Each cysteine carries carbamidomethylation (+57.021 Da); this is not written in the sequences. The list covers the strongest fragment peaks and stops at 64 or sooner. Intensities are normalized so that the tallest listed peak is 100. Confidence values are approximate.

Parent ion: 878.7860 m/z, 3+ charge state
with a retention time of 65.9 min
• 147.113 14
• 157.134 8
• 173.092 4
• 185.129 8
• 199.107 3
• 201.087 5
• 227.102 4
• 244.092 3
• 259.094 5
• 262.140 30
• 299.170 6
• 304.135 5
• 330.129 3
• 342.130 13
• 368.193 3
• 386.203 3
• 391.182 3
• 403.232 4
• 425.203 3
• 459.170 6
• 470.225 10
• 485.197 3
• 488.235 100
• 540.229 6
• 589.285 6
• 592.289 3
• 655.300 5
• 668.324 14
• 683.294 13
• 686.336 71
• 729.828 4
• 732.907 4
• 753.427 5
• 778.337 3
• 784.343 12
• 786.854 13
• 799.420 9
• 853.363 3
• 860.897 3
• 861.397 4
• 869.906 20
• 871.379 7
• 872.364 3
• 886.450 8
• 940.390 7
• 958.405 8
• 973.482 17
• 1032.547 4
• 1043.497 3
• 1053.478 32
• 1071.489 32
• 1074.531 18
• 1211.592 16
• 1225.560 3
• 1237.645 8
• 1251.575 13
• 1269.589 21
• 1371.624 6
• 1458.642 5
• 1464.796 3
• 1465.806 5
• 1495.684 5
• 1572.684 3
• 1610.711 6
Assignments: {"y1 +K": 147.11, "y7": 753.43, "y13": 1464.80, "y13++": 732.91, "b2 +AE": 201.09, "b3 +E": 330.13, "b4 +E": 459.17, "a2": 173.09, "y13 13C": 1465.81}
Peptide candidates: {"AEEEILEDQLPMQNLKPAPVQNK": 0.90}
Mods: none
Calculated mass: 2633.3371 Da
Intensity explained: 7%
Bond coverage: 6 of 22
Taxon: Bos taurus
Neutral mass: 2633.336 Da
Order not fixed by the main ion series: A1-E2, I5-L10, P11-K16, P17-N22

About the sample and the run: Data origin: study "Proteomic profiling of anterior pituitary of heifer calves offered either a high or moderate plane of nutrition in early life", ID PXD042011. The sample under study is from Bos taurus. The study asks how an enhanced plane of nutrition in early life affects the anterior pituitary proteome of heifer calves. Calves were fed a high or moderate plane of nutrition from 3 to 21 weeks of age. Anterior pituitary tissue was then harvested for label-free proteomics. Proteins were cut into peptides with trypsin. Data were collected with HCD fragmentation on Q Exactive HF.